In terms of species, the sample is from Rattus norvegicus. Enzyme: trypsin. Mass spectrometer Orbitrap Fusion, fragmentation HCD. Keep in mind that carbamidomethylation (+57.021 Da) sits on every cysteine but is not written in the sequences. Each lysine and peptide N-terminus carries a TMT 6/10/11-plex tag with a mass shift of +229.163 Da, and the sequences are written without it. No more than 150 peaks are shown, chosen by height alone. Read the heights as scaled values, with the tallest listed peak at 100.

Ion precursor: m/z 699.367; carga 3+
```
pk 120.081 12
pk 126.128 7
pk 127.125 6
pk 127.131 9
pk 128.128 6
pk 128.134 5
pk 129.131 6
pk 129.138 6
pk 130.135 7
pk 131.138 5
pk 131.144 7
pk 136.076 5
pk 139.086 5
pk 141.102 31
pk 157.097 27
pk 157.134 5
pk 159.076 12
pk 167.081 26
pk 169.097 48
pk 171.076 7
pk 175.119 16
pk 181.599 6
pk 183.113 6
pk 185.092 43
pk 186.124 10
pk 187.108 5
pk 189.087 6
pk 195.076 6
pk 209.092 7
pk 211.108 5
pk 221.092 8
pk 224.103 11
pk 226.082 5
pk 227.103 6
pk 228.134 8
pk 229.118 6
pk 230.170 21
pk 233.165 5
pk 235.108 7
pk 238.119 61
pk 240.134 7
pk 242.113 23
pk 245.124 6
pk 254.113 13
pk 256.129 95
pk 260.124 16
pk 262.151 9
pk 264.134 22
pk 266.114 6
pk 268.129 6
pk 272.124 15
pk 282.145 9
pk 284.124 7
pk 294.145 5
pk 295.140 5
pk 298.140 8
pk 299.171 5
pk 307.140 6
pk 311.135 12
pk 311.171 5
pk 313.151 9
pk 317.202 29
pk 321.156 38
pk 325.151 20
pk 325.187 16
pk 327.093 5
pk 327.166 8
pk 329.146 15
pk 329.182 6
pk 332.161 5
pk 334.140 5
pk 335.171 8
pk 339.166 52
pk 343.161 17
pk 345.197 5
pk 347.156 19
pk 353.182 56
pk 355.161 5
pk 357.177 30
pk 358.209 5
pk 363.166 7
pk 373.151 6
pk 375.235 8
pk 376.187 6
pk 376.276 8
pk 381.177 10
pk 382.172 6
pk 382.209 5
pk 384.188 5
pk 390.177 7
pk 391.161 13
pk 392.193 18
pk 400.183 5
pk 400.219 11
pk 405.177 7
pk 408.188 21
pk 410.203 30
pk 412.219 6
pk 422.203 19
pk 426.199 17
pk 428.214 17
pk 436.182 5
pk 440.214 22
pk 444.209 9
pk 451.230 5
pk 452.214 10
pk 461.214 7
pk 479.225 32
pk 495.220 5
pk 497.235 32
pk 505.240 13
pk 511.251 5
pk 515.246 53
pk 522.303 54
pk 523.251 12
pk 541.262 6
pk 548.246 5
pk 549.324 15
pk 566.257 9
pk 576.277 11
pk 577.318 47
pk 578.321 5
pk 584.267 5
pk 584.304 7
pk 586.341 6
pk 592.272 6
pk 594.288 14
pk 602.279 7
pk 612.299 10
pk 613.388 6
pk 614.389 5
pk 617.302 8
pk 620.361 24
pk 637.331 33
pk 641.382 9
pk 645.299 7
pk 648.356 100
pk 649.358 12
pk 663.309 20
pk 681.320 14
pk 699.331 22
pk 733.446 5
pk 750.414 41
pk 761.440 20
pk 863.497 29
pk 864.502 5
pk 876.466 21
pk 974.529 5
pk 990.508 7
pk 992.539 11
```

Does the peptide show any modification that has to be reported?
No, there is none to report.

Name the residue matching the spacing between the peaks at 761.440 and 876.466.
The interval measures 115.026 and matches aspartate (D), residue mass 115.027.

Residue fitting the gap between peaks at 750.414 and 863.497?
Delta = 113.083; match: leucine or isoleucine (L/I) (residue mass 113.084).

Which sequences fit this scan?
{"SPYAIDNNELLDFLSR": 0.99}

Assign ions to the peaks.
175.119 y1+; 262.151 y2+; 375.235 y3+; 522.303 y4+; 637.331 y5+; 750.414 y6+; 863.497 y7+; 992.539 y8+; 317.202 b1+; 577.318 b3+; 648.356 b4+; 761.440 b5+; 876.466 b6+; 990.508 b7+; 245.124 y2-NH3+; 358.209 y3-NH3+; 974.529 y8-H2O+; 549.324 a3+; 620.361 a4+; 733.446 a5+; 332.161 internal PYA; 339.166 internal NEL-H2O; 343.161 internal IDN; 357.177 internal NEL; 376.187 internal LDF; 120.081 imm F; 136.076 imm Y; 230.170 tag ion; 126.128 reporter ion; 127.125 reporter ion; 127.131 reporter ion; 128.128 reporter ion; 128.134 reporter ion; 129.131 reporter ion; 129.138 reporter ion; 130.135 reporter ion; 131.138 reporter ion; 131.144 reporter ion; 578.321 b3+ M+1; 649.358 b4+ M+1; 864.502 y7+ M+1

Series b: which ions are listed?
b1, b3, b4, b5, b6 and b7.

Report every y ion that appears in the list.
y1, y2, y3, y4, y5, y6, y7 and y8.

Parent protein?
Multiple C2 and transmembrane domain-containing protein 1 (Mctp1, D4ABL6), residues 901 to 916.

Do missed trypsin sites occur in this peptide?
It has none.